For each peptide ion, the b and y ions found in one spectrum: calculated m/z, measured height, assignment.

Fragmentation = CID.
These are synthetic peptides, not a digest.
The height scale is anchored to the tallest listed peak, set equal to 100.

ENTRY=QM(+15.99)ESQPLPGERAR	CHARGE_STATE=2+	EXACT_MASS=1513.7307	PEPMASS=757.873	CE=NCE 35
[402.2572, 2] y(3),
[555.8044, 8] y(10)²⁺,
[620.2344, 2] b(5),
[685.3740, 2] y(6),
[693.8433, 12] y(12)²⁺,
[717.2872, 100] b(6),
[895.5108, 2] y(8)

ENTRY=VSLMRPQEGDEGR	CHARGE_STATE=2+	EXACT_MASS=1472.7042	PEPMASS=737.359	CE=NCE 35
[232.1404, 14] y(2),
[300.1918, 3] b(3),
[331.6407, 1] y(6)²⁺,
[361.1830, 55] y(3),
[444.1963, 2] y(8)²⁺,
[471.2473, 2] b(8)²⁺,
[476.2100, 2] y(4),
[499.7580, 3] b(9)²⁺,
[522.2469, 1] y(9)²⁺,
[533.2314, 17] y(5),
[557.2715, 1] b(10)²⁺,
[587.3334, 20] b(5),
[621.7928, 1] b(11)²⁺,
[644.3091, 5] y(11)²⁺,
[650.3035, 2] b(12)²⁺,
[662.2740, 4] y(6),
[684.3862, 3] b(6),
[687.8251, 1] y(12)²⁺,
[790.3326, 1] y(7),
[812.4447, 4] b(7),
[887.3854, 45] y(8),
[941.4873, 22] b(8),
[998.5088, 2] b(9),
[1113.5358, 100] b(10),
[1242.5784, 25] b(11),
[1299.5997, 8] b(12)

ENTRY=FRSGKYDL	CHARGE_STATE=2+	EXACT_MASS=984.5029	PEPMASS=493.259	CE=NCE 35
[247.1288, 10] y(2),
[288.6663, 1] b(5)²⁺,
[304.1768, 6] b(2),
[370.1979, 20] b(6)²⁺,
[410.1922, 5] y(3),
[419.7245, 8] y(7)²⁺,
[427.7114, 100] b(7)²⁺,
[448.2303, 5] b(4),
[576.3253, 32] b(5),
[682.3406, 6] y(6),
[739.3886, 15] b(6),
[854.4155, 2] b(7)

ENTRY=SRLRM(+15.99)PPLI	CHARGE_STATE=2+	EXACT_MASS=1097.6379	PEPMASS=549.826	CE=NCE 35
[244.1404, 10] b(2),
[245.1860, 7] y(2),
[257.1664, 3] b(4)²⁺,
[330.6841, 8] b(5)²⁺,
[342.2387, 10] y(3),
[357.2245, 5] b(3),
[371.7177, 2] y(6)²⁺,
[379.2105, 3] b(6)²⁺,
[427.7369, 12] b(7)²⁺,
[439.2915, 83] y(4),
[484.2789, 100] b(8)²⁺,
[506.3102, 14] y(8)²⁺,
[513.3256, 36] b(4),
[586.3269, 8] y(5),
[660.3610, 19] b(5),
[742.4280, 5] y(6),
[757.4138, 7] b(6),
[854.4665, 3] b(7),
[855.5121, 12] y(7),
[967.5506, 7] b(8)

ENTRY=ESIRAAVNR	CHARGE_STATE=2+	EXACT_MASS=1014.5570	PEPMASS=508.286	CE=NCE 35
[175.1190, 14] y(1),
[217.0819, 1] b(2),
[265.6559, 2] y(5)²⁺,
[289.1619, 32] y(2),
[330.1660, 2] b(3),
[343.7065, 3] y(6)²⁺,
[388.2303, 28] y(3),
[400.2485, 8] y(7)²⁺,
[443.7645, 100] y(8)²⁺,
[459.2674, 49] y(4),
[486.2671, 15] b(4),
[530.3045, 39] y(5),
[557.3042, 2] b(5),
[628.3413, 6] b(6),
[727.4097, 14] b(7),
[841.4526, 25] b(8)

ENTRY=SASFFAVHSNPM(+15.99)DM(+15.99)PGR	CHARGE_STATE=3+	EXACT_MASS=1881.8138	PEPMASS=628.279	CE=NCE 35
[246.1084, 3] b(3),
[329.1932, 8] y(3),
[393.1768, 2] b(4),
[418.1755, 78] y(7)²⁺,
[475.1969, 1] y(8)²⁺,
[476.2286, 6] y(4),
[518.7130, 2] y(9)²⁺,
[524.7460, 7] b(10)²⁺,
[540.2453, 5] b(5),
[573.2723, 2] b(11)²⁺,
[587.2424, 17] y(10)²⁺,
[591.2555, 8] y(5),
[611.2824, 7] b(6),
[636.7766, 5] y(11)²⁺,
[646.7900, 3] b(12)²⁺,
[672.2952, 30] y(12)²⁺,
[704.3035, 5] b(13)²⁺,
[710.3508, 2] b(7),
[738.2909, 3] y(6),
[745.8294, 67] y(13)²⁺,
[777.8212, 8] b(14)²⁺,
[819.3636, 49] y(14)²⁺,
[835.3437, 11] y(7),
[847.4097, 2] b(8),
[854.8583, 5] b(16)²⁺,
[862.8796, 100] y(15)²⁺,
[1036.4187, 2] y(9),
[1048.4846, 20] b(10)